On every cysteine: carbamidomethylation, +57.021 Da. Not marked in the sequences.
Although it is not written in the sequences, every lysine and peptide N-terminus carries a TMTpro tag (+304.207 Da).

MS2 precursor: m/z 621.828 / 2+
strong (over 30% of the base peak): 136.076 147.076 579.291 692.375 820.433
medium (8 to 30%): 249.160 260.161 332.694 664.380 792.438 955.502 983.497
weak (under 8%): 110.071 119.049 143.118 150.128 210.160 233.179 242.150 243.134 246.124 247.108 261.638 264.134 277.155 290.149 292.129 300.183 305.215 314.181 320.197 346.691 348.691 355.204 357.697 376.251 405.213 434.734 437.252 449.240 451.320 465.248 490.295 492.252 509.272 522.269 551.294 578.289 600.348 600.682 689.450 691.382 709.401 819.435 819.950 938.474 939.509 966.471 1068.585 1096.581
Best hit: CGGIQYLQ
Conf.: secure, 99%
Other possibilities: -
Mods: only the fixed ones | Calculated monoisotopic mass: 1241.6399 Da | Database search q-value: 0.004 | Measured neutral mass: 1241.641 Da | Order taken from the database: none
Peak identities:
* 820.433 = b5
* 136.076 = imm. Y
* 147.076 = y1
* 579.291 = b3
* 692.375 = b4
* 983.497 = b6
* 260.161 = y2
* 664.380 = a4
* 955.502 = a6
* 792.438 = a5
* 249.160 = int(YL-CO)
* 465.248 = b1
* 522.269 = b2
* 242.150 = y2-H2O
* 243.134 = y2-NH3
* 264.134 = int(QY-CO)
* 1096.581 = b7
* 277.155 = int(YL)
* 292.129 = int(QY)
* 1068.585 = a7
* 966.471 = b6-NH3
* 551.294 = a3
* 405.213 = y3-H2O
* 305.215 = cleaved tag
* 437.252 = a1

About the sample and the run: The sample material stems from Mus musculus. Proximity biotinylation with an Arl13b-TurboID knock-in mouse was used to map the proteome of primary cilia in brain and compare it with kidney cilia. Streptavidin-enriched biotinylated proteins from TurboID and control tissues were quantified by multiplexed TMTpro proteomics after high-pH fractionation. Experimental condition: extract: streptavidin-enriched biotinylated proteins; fraction: fraction 5. Cleaved with trypsin. The fragments were produced by HCD.